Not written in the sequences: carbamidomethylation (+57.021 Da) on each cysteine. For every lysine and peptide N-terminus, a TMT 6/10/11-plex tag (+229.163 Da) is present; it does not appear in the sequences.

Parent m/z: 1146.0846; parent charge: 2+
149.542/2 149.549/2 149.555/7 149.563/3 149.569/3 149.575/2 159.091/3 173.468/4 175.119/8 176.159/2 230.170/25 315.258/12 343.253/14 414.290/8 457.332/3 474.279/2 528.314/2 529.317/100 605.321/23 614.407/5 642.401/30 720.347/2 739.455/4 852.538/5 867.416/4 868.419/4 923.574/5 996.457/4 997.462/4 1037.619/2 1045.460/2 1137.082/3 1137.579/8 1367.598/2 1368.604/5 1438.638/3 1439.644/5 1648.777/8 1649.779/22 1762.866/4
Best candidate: IADIPLANQEEFDMWLR isolated at M+1
How sure: fairly high
PTMs: only the fixed ones
Calculated monoisotopic mass: 2289.1666 Da
Intensity explained: 90%
Backbone bonds with an ion: 14 of 16
Protein: Acyltransferase-like protein (CTHT_0068560, G0SH37)
Position in protein: 324-340
Taxon: Chaetomium thermophilum
Precursor neutral mass: 2290.155 Da (M+1 peak)
Ion assignments:
159.091 → imm. W
175.119 → y1
230.170 → cleaved tag
315.258 → a1
343.253 → b1
414.290 → b2
474.279 → y3
529.317 → b3
605.321 → y4
614.407 → a4
642.401 → b4
720.347 → y5
739.455 → b5
852.538 → b6
867.416 → y6
868.419 → y6 isotope
923.574 → b7
996.457 → y7
997.462 → y7 isotope
1037.619 → b8
1137.082 → parent-17^2
1137.579 → parent-17^2 isotope
1367.598 → y10
1368.604 → y10 isotope
1438.638 → y11
1439.644 → y11 isotope
1648.777 → y13
1649.779 → y13 isotope

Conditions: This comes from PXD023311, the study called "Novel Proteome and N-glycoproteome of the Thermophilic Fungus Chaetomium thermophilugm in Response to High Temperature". The biological source of the sample is Thermochaetoides thermophila. Conditions of this sample: strain: CGMCC 3.17990; material: mycelium; medium: CCM medium; time: 3 days growth; temperature: 30, 50 and 55 °C mixed in one TMT set; fraction: 18. Proteins were subjected to digestion with trypsin. Instrument and fragmentation method: Q Exactive Plus, HCD.